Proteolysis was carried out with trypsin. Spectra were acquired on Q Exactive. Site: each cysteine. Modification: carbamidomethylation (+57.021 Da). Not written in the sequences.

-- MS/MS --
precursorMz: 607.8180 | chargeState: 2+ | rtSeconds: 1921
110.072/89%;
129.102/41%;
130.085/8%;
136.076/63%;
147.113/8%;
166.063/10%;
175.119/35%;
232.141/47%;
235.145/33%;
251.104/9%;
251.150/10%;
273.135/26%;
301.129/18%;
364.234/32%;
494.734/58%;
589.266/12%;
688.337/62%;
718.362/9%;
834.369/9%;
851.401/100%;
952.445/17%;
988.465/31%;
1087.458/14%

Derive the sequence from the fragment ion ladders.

The neutral mass is 1213.621 Da for the 2+ precursor at m/z 607.8180.

y ions read from the C-terminal end; the starting point is water plus a proton (19.018):
y1 175.119: +156.101 = R
y2 232.141: +57.022 = G
y ion 589.266: +357.125 = a gap (residues unknown)
y ion 688.337: +99.071 = V
y ion 851.401: +163.064 = Y
y ion 988.465: +137.064 = H
From the final y ion to the full peptide (MH+): 226.16 = a mass that would fit L/I + L/I

These steps get as far as {226.16}HYV{357.125}GR, leaving the gaps open.

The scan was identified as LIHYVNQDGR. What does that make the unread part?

- LI: calculated 226.168, observed 226.16
- NQD: calculated 357.128, observed 357.125
Calculated mass 1213.620 Da; observed 1213.621 Da.

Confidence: 0.99
Identified fragments:
* 175.119 = y1
* 232.141 = y2
* 589.266 = y5
* 688.337 = y6
* 851.401 = y7
* 988.465 = y8
* 494.734 = y8 2+
* 364.234 = b3
* 834.369 = y7-NH3
* 251.150 = internal IH
* 273.135 = internal HY-CO
* 301.129 = internal HY
* 110.072 = immonium H
* 136.076 = immonium Y